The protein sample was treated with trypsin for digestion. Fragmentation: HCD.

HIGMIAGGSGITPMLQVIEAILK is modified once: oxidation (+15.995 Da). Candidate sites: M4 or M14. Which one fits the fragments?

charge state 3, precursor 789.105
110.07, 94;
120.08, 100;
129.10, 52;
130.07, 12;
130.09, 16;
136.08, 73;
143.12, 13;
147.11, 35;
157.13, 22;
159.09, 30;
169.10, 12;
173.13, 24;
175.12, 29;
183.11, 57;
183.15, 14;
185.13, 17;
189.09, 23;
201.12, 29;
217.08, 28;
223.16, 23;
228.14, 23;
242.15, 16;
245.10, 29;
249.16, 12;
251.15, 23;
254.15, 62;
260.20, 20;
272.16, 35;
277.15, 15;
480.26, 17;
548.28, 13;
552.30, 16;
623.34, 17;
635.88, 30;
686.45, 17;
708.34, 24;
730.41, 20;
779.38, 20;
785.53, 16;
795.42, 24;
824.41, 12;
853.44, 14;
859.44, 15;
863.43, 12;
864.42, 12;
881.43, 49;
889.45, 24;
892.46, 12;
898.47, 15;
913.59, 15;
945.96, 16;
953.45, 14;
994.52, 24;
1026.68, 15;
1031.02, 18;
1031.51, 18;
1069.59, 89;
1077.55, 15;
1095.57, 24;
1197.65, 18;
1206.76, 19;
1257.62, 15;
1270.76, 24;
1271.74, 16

The signal assigned to y(11)(2+) at 635.88, b(10) at 881.43 and b(12) at 1095.57 is compatible with M14 and not with M4. The site turns out to be M14: HIGMIAGGSGITPM[+15.9949]LQVIEAILK.

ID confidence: very high, 99%
Marked peaks: imm. H 110.07, internal-GIT-H2O 254.15, y(1)-H2O 129.10, b(10) 881.43, y(1) 147.11, internal-GIT 272.16, y(11)(2+) 635.88, b(12) 1095.57, b(11) 994.52, y(11) 1270.76, b(2) 251.15, a(2) 223.16, y(2) 260.20, y(6) 686.45, b(6) 623.34, y(1)-NH3 130.09, b(5) 552.30, internal-IAG 242.15, b(12)-H2O 1077.55, a(10) 853.44, b(12)(2+) 548.28, b(10)-H2O 863.43, b(9) 824.41